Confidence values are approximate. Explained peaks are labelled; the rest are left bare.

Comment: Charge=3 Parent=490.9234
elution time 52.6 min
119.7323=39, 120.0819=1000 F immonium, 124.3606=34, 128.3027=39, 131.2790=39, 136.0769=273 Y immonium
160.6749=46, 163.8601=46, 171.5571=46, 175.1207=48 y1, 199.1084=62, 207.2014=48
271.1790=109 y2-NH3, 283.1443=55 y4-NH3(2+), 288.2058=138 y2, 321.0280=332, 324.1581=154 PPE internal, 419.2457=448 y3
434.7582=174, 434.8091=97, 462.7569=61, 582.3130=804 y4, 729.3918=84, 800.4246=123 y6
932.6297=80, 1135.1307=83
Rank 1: FSLPPEAFYMIR
How sure: 0.90
Competing matches: none
PTMs: none
Formula: C71H103N15O17S
Theoretical neutral mass: 1469.7377 Da
Mass error: +7.2 ppm
Intensity explained: 71%
Cleavages seen: 5 of 11
Source protein: Inositol oxygenase (MIOX, Q9UGB7)
Protein positions: 207-218
Neutral mass: 1469.748 Da
Order not shown by the fragments: F1-E6, A7-F8

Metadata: Species: Homo sapiens. Digestion enzyme: trypsin. The method of fragmentation was HCD.